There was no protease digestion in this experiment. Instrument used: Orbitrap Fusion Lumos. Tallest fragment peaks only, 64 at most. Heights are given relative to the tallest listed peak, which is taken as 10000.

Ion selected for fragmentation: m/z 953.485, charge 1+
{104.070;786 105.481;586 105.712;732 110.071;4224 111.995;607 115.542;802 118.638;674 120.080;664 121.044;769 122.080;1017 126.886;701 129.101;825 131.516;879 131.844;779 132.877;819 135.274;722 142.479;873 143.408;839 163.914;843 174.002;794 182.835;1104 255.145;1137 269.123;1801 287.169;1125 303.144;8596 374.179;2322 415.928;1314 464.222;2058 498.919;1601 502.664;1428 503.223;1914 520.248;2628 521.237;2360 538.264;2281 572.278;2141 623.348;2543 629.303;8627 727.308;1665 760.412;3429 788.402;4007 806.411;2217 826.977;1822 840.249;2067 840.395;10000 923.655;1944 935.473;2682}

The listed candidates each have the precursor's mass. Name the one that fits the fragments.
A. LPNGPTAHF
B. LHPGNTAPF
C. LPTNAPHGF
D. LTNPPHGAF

Select A (LPNGPTAHF). Compare the matched b and y ions: 6 for A, 2 for B, 2 for C and 2 for D.

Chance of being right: 0.98
Matched peaks:
  303.14 y2+ +HF
  374.18 y3+ +A
  572.28 y5+ +PT
  629.30 y6+ +G
  840.40 y8+ +PN
  788.40 b8+
  935.47 precursor-H2O+
  269.12 int(PNG)
  538.26 int(PNGPTA)
  110.07 imm H
  120.08 imm F